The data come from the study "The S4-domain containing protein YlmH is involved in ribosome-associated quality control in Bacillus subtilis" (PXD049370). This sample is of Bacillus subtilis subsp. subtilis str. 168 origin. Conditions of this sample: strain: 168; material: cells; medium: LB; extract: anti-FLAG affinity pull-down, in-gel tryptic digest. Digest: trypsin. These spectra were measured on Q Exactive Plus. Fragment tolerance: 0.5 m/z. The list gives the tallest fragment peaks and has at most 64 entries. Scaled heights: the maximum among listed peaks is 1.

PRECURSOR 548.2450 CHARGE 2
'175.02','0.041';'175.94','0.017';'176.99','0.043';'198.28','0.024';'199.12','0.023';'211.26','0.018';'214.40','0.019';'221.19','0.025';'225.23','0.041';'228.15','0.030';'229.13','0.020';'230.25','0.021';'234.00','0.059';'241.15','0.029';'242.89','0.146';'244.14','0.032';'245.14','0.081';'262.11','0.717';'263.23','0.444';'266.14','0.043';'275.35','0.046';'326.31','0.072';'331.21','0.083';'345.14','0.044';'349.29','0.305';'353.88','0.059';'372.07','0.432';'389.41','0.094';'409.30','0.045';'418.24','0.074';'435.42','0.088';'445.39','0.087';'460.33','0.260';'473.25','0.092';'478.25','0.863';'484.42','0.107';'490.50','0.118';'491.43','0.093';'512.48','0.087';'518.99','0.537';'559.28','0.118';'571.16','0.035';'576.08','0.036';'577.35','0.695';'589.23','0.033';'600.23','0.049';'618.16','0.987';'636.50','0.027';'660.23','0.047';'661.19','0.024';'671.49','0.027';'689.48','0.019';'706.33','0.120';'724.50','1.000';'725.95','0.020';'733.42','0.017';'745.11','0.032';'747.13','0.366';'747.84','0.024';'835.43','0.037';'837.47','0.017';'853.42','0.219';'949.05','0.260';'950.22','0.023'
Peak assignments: 234.00 (y2), 349.29 (y3), 478.25 (y4), 577.35 (y5), 724.50 (y6), 853.42 (y7), 242.89 (b2), 372.07 (b3), 518.99 (b4), 618.16 (b5), 747.13 (b6), 331.21 (y3-H2O), 559.28 (y5-H2O), 706.33 (y6-H2O), 835.43 (y7-H2O), 600.23 (b5-H2O)
Potential peptides: {"[Formyl]-DVEFVEDSK": "90%"}
Modified residues: formylation on the N-terminus
Formula: C47H70N10O20
Calculated mass: 1094.4768 Da
Error: -1.2 ppm
Share of listed intensity explained: 62%
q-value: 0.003
Measured neutral mass: 1094.475 Da
Order not fixed by the main ion series: D1-V2, S8-K9